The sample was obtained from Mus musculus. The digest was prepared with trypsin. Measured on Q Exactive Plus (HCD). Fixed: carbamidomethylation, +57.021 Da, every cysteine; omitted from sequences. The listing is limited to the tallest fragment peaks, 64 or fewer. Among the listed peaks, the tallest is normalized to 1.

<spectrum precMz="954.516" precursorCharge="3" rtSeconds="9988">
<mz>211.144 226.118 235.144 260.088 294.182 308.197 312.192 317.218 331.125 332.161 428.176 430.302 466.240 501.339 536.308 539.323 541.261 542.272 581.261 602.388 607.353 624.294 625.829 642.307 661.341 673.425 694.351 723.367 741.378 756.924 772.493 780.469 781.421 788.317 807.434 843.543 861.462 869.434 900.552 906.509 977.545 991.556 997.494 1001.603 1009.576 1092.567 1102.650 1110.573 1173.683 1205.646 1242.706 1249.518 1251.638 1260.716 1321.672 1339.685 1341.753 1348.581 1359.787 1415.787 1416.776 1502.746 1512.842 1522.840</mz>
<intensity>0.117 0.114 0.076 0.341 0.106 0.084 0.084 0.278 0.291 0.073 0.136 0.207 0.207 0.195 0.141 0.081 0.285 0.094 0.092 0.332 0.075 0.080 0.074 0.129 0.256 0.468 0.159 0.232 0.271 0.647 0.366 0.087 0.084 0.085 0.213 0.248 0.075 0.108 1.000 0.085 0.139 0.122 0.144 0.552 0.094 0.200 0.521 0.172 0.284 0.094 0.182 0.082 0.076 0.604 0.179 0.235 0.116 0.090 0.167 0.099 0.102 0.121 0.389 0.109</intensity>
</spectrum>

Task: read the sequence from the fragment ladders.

The 3+ precursor ion, m/z 954.516, has neutral mass 2860.526 Da.

y ladder, starting at 19.018 for water plus a proton, read from the C-terminus:
y 317.218: +298.200 = a stretch that the mass alone does not identify
y 430.302: +113.084 = L/I
y 501.339: +71.037 = A
y 602.388: +101.049 = T
y 673.425: +71.037 = A
y 772.493: +99.068 = V
y 900.552: +128.059 = possibly Q, or A + G
y 1001.603: +101.051 = T
y 1102.650: +101.047 = T
y 1173.683: +71.033 = A
y 1260.716: +87.033 = S
y 1359.787: +99.071 = V
y 1522.840: +163.053 = Y
The last y ion falls 1338.69 short of MH+, which corresponds to a stretch that the mass alone does not identify

b-ion series, N-terminus onward, starting at 1.007 (a proton):
b 260.088: +259.081 = possibly C(+57.02) + V, or M + Q
b 331.125: +71.037 = A
b 428.176: +97.051 = P
b 541.261: +113.085 = L/I
b 642.307: +101.046 = T
b 741.378: +99.071 = V
b 869.434: +128.056 = Q
b 997.494: +128.060 = Q
b 1110.573: +113.079 = L/I
b 1339.685: +229.112 = possibly Q + T
b 1502.746: +163.061 = Y

Combined: {259.081}APLTVQQL{229.112}YVSATT{128.059}VATAL{298.200}. These steps give only the mass of each gap. Mass does not tell L from I, so L stands for either.

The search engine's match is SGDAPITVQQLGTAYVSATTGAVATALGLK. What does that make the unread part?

259.081 = SGD (calculated 259.080)
229.112 = GTA (calculated 229.106)
128.059 = GA (calculated 128.059)
298.200 = GLK (calculated 298.200)
The whole peptide comes to 2860.518 Da, against 2860.526 measured.

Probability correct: 99%
Fragment assignments: 211.144 = internal PI, 260.088 = b3, 294.182 = internal PIT-H2O, 312.192 = internal PIT, 317.218 = y3, 331.125 = b4, 428.176 = b5, 430.302 = y4, 501.339 = y5, 539.323 = internal PITVQ, 541.261 = b6, 602.388 = y6, 624.294 = b7-H2O, 642.307 = b7, 673.425 = y7, 723.367 = b8-H2O, 741.378 = b8, 772.493 = y8, 869.434 = b9, 900.552 = y10, 997.494 = b10, 1001.603 = y11, 1092.567 = b11-H2O, 1102.650 = y12, 1110.573 = b11, 1173.683 = y13, 1242.706 = y14-H2O, 1260.716 = y14, 1321.672 = b14-H2O, 1339.685 = b14, 1359.787 = y15, 1502.746 = b15, 1522.840 = y16